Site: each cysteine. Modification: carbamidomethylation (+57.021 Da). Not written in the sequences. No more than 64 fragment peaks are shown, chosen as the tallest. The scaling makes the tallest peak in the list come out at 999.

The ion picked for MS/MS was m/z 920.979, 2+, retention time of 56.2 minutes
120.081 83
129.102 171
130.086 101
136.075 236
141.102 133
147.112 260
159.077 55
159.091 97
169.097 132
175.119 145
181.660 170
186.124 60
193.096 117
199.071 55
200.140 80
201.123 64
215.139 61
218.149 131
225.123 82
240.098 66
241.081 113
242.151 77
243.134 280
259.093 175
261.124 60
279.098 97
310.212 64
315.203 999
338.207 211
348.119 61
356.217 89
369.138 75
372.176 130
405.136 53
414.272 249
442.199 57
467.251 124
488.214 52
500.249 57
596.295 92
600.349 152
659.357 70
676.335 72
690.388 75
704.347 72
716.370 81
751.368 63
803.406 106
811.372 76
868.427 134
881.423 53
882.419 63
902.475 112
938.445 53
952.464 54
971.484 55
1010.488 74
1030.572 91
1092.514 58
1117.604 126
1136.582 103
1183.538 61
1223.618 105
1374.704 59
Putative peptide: (-17.03)-QIIEEQSGPYIWVPAK
Reliability: 0.99
Mods: cyclisation to pyroglutamate on the N-terminus
Molecular formula: C87H129N19O25
Calculated monoisotopic mass: 1839.9407 Da
Intensity explained: 63%
Bond coverage: 11 of 15
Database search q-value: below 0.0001
Protein: Disks large homolog 1 (Dlg1, Q811D0)
Residues: 887-902
Taxon: Mus musculus
Order taken from the database: Q1-I2, G8-I11
Assignments:
120.081 83 ?
129.102 171 y1-H2O
130.086 101 y1-NH3
136.075 236 Imm-Y
141.102 133 int. PA-CO
147.112 260 y1
159.077 55 ?
159.091 97 Imm-W
169.097 132 int. PA
175.119 145 ?
181.660 170 ?
186.124 60 ?
193.096 117 ?
199.071 55 ?
200.140 80 y2-H2O
201.123 64 y2-NH3
215.139 61 int. IE-CO
218.149 131 y2
225.123 82 b2
240.098 66 ?
241.081 113 int. EE-H2O
242.151 77 ?
243.134 280 int. IE
259.093 175 int. EE
261.124 60 int. PY
279.098 97 ?
310.212 64 a3
315.203 999 y3
338.207 211 b3
348.119 61 ?
356.217 89 int. IIE
369.138 75 ?
372.176 130 int. IEE
405.136 53 ?
414.272 249 y4
442.199 57 ?
467.251 124 b4
488.214 52 ?
500.249 57 ?
596.295 92 b5
600.349 152 y5
659.357 70 int. PYIWV
676.335 72 ?
690.388 75 ?
704.347 72 ?
716.370 81 ?
751.368 63 ?
803.406 106 ?
811.372 76 ?
868.427 134 ?
881.423 53 ?
882.419 63 ?
902.475 112 ?
938.445 53 ?
952.464 54 ?
971.484 55 ?
1010.488 74 ?
1030.572 91 y9
1092.514 58 ?
1117.604 126 y10
1136.582 103 ?
1183.538 61 ?
1223.618 105 ?
1374.704 59 y12

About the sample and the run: The sample was prepared from Mus musculus. Experimental condition: material: keratinocytes; genotype: Cre-inducible TurboID-MAP3K1 transgenic. The protease used was trypsin. Measured on Orbitrap Eclipse (HCD).